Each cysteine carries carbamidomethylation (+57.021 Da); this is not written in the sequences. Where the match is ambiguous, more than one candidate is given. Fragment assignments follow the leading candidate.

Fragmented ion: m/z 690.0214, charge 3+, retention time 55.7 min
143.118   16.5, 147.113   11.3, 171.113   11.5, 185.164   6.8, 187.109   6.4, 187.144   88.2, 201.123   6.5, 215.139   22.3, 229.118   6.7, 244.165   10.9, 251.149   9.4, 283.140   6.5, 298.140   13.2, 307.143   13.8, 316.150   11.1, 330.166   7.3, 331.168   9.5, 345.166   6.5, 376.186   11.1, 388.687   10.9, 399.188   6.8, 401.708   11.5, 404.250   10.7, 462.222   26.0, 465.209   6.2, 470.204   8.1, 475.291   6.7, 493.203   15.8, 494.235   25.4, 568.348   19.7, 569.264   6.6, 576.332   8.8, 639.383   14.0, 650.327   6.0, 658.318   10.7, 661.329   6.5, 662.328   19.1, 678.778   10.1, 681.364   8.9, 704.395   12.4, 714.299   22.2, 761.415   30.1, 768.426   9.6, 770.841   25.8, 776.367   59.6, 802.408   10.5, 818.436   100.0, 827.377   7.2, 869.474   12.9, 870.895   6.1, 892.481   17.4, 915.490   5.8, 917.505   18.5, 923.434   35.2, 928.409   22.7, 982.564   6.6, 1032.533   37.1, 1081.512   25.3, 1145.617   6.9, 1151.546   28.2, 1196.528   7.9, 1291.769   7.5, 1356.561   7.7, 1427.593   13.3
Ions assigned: 143.118 = AV-CO internal | 147.113 = y1 | 171.113 = AV internal | 201.123 = LD-CO internal | 229.118 = LD internal | 251.149 = b2 | 283.140 = PAN internal | 298.140 = EPA internal | 376.186 = FLD internal | 388.687 = b8 2+ | 404.250 = y4 | 462.222 = b9 2+ | 475.291 = y5 | 494.235 = b5 | 576.332 = y6 | 658.318 = PANFLD internal | 662.328 = b7 | 704.395 = y8 | 761.415 = y9 | 776.367 = b8 | 818.436 = y10 | 917.505 = y11 | 923.434 = b9 | 1032.533 = y12 | 1145.617 = y13 | 1151.546 = b11
Plausible peptides: {"LHGGEPANFLDVGGGATASAVK": "high"}
Modifications: none
Chemical formula: C90H142N26O30
Backbone bonds with an ion: 14 of 21

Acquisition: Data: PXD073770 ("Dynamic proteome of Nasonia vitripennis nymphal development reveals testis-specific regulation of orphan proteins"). The sample derives from Nasonia vitripennis. enzyme=trypsin. Spectrometer: Q Exactive HF.